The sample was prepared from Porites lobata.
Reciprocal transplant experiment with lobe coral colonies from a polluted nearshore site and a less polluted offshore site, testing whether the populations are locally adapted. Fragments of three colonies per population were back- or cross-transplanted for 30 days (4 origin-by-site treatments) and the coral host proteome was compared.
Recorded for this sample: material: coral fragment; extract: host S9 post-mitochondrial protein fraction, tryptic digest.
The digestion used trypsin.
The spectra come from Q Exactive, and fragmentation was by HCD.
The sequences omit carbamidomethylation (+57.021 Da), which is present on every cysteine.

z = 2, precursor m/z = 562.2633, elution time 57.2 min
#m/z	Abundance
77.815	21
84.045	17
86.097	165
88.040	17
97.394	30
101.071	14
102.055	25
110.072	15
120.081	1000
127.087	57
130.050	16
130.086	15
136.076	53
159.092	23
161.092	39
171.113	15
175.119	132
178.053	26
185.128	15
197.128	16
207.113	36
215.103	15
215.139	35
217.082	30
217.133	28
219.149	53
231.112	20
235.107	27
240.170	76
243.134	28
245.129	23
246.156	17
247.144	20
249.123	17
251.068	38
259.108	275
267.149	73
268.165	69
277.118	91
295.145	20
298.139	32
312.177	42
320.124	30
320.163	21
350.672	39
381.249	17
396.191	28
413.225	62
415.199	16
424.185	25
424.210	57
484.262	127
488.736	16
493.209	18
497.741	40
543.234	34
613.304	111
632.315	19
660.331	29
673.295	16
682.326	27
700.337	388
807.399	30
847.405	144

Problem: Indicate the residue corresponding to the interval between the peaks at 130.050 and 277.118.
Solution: The distance between the peaks is 147.068, which fits the residue mass of phenylalanine (F), 147.068.

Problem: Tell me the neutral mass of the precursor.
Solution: The expression (m/z − 1.00728) × 2 evaluates to 1122.512 Da.

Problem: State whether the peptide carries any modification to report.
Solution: Yes, specifically acetylation on the N-terminus.

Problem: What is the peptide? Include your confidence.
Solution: [+42.0106]-SFFSEATHR (confident, 99%)

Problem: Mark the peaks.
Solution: y1+ (175.119) | y2+ (312.177) | y3+ (413.225) | y4+ (484.262) | y5+ (613.304) | y6+ (700.337) | y6++ (350.672) | y7+ (847.405) | y7++ (424.210) | y8++ (497.741) | b1+ (130.050) | b2+ (277.118) | b3+ (424.185) | y6-H2O+ (682.326) | y7-H2O++ (415.199) | y8-H2O++ (488.736) | b2-H2O+ (259.108) | b4-H2O+ (493.209) | a1+ (102.055) | a2+ (249.123) | a3+ (396.191) | internal FS-CO (207.113) | internal SE (217.082) | internal FS (235.107) | internal FF-CO (267.149) | internal FF (295.145) | E-H2O immonium (84.045) | H immonium (110.072) | F immonium (120.081)

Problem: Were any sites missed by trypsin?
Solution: No.

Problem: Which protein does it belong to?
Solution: Glycolipid transfer protein domain-containing protein (PLOB_00002481, A0ABN8Q5Z0), residues 2 to 10.

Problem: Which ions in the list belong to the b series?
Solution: b1, b2 and b3.

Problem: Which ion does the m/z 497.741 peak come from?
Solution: m/z 497.741 corresponds to y8++, i.e. the last 8 residues (FFSEATHR), charge 2+.